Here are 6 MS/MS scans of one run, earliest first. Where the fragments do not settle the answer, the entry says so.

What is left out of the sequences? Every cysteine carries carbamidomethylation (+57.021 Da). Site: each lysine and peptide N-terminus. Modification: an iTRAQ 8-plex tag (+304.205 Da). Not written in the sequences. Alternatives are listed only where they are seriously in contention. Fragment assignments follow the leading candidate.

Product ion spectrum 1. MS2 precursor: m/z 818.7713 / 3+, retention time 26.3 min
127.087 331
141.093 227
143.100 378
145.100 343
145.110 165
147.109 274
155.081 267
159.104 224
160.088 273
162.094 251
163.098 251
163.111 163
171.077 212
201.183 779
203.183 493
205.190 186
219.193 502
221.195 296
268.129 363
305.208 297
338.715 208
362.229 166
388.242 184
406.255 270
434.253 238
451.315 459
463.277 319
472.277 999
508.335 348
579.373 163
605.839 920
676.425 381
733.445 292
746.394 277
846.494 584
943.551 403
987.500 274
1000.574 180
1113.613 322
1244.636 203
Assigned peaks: GP-CO internal at 127.087; GP internal at 155.081; GP[Oxidation] internal at 171.077; P[Oxidation]GP internal at 268.129; cleaved tag at 305.208; y4++ at 338.715; b1 at 406.255; y1 at 451.315; b2 at 463.277; y7++ at 472.277; y2 at 508.335; y3 at 579.373; y10++ at 605.839; y4 at 676.425; y5 at 733.445; b5 at 746.394; y6 at 846.494; y7 at 943.551; b8 at 987.500; y8 at 1000.574; y9 at 1113.613; b11 at 1244.636
Proposed peptide: TGP[Oxidation]P[Oxidation]GPSGISGPP[Oxidation]GPP[Oxidation]GPAGK, probability 70%

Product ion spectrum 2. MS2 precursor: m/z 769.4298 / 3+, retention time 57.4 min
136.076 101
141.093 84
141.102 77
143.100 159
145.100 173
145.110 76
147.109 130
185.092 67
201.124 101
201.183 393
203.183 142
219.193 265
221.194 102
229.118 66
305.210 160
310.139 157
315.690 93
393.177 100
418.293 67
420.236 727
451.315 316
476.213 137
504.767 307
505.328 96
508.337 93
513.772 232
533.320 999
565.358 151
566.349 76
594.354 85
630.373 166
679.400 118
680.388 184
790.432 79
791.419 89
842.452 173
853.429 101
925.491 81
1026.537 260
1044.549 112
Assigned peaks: LD-CO internal at 201.124; LD internal at 229.118; cleaved tag at 305.210; PPD internal at 310.139; b1 at 420.236; y1 at 451.315; a2 at 505.328; b2 at 533.320; y2 at 565.358; b3 at 630.373; y3 at 679.400; y4-NH3 at 790.432; b5 at 842.452; b6-H2O at 925.491; b7-H2O at 1026.537; b7 at 1044.549
Proposed peptide: DLPPDTTLLDLQNNK picked at isotope +1, probability 75%; alternatively DLPPDTTLLDLQN[Deamidated]NK, probability 10%
A deamidated peptide is hard to tell from a heavier isotope of the unmodified one.

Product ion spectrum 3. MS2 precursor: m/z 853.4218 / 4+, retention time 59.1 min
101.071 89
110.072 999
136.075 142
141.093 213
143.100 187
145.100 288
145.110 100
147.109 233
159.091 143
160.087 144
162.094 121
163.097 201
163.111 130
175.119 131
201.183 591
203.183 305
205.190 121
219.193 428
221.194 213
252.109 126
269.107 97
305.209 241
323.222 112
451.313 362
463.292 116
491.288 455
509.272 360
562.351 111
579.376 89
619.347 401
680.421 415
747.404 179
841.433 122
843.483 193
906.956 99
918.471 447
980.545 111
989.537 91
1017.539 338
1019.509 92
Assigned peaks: Imm-Q at 101.071; Imm-H at 110.072; Imm-Y at 136.075; Imm-W at 159.091; HN internal at 252.109; MH internal at 269.107; cleaved tag at 305.209; y1 at 451.313; a1 at 463.292; b1 at 491.288; y2-NH3 at 562.351; y2 at 579.376; b2 at 619.347; y3 at 680.421; b3 at 747.404; y11++ at 841.433; y4 at 843.483; y12++ at 906.956; b5 at 918.471; y5 at 980.545; a6 at 989.537; b6 at 1017.539
Proposed peptide: WQQGNVFSCSVMHEALHNHYTQK picked at isotope +1, probability 98%
Modifications: only the fixed ones

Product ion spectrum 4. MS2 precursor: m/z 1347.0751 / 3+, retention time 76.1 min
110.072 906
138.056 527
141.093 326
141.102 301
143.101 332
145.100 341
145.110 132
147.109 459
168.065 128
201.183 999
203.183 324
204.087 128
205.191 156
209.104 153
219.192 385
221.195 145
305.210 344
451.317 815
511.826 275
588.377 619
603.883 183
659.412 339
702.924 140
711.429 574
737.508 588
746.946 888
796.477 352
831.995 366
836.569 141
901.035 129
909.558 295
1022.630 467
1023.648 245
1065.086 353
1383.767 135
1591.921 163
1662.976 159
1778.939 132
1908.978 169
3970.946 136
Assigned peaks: Imm-H at 110.072; AH internal at 209.104; cleaved tag at 305.210; y1 at 451.317; b4++ at 511.826; y2 at 588.377; b6++ at 603.883; y3 at 659.412; b8-NH3++ at 702.924; b8++ at 711.429; b1 at 737.508; b9++ at 746.946; y4 at 796.477; b11++ at 831.995; b2 at 836.569; y5 at 909.558; b4 at 1022.630; b15++ at 1065.086; b10 at 1591.921; b11 at 1662.976; y15 at 1908.978
Proposed peptide: KVADALTNAVAHVDDMPNALSALSDLHAHK picked at isotope +2, probability 80%; alternatively KVADALTNAVAHVDDMPN[Deamidated]ALSALSDLHAHK picked at isotope +1, probability 5%
A deamidated peptide is hard to tell from a heavier isotope of the unmodified one.

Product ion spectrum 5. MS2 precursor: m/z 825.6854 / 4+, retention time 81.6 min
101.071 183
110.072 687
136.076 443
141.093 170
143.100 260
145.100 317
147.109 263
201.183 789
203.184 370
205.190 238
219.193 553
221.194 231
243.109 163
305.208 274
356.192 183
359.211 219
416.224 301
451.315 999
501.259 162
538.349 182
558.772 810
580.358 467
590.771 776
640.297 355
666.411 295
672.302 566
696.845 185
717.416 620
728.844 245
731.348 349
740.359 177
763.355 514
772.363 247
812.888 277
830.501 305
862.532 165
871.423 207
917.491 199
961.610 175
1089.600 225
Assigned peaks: Imm-Q at 101.071; Imm-H at 110.072; Imm-Y at 136.076; NQ internal at 243.109; LNQ internal at 356.192; y3++ at 359.211; y1 at 451.315; y2 at 580.358; b7++ at 590.771; b8++ at 672.302; y3 at 717.416; b9++ at 728.844; b10-H2O++ at 763.355; b10++ at 772.363; b11-H2O++ at 812.888; y4 at 830.501; b12++ at 871.423; y6 at 1089.600
Proposed peptide: RM[Oxidation]PCAEDYLSVVLNQLCVLHEK picked at isotope +1, probability 55%; alternatively RMP[Oxidation]CAEDYLSVVLNQLCVLHEK picked at isotope +1, probability 30%
The doubt is over which residue is modified.

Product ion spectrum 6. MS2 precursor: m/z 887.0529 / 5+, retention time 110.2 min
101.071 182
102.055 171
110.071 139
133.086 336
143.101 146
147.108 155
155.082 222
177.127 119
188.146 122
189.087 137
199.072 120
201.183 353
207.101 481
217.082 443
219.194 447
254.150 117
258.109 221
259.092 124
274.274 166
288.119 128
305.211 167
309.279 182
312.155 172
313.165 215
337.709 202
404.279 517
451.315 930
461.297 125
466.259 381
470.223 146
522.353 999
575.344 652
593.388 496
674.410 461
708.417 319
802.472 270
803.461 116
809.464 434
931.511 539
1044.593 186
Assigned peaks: Imm-Q at 101.071; Imm-E at 102.055; Imm-H at 110.071; PG internal at 155.082; SE-CO internal at 189.087; SE-H2O internal at 199.072; SE internal at 217.082; PGV internal at 254.150; QE internal at 258.109; TDA internal at 288.119; cleaved tag at 305.211; b1 at 404.279; y1 at 451.315; b2 at 461.297; PGVTD internal at 470.223; y2 at 522.353; b3 at 575.344; y3 at 593.388; b4 at 674.410; y4 at 708.417; b5 at 802.472; y5 at 809.464; b6 at 931.511; b7 at 1044.593
Proposed peptide: VGNVQELSELSEQVLETLHDAMHETLCPGVTDAAK picked at isotope +2, probability 85%; alternatively VGNVQELSELSEQ[Deamidated]VLETLHDAMHETLCPGVTDAAK picked at isotope +1, probability 5%
A deamidated peptide is hard to tell from a heavier isotope of the unmodified one.
Modifications: only the fixed ones

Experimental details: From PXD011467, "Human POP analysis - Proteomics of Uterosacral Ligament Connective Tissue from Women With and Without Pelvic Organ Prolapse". Sample organism: Homo sapiens. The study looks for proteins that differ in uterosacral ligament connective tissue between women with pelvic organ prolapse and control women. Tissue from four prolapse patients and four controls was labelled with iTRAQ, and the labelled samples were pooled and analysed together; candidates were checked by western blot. Recorded for this sample: material: uterosacral ligament connective tissue. enzyme=trypsin. Data were collected on Q Exactive.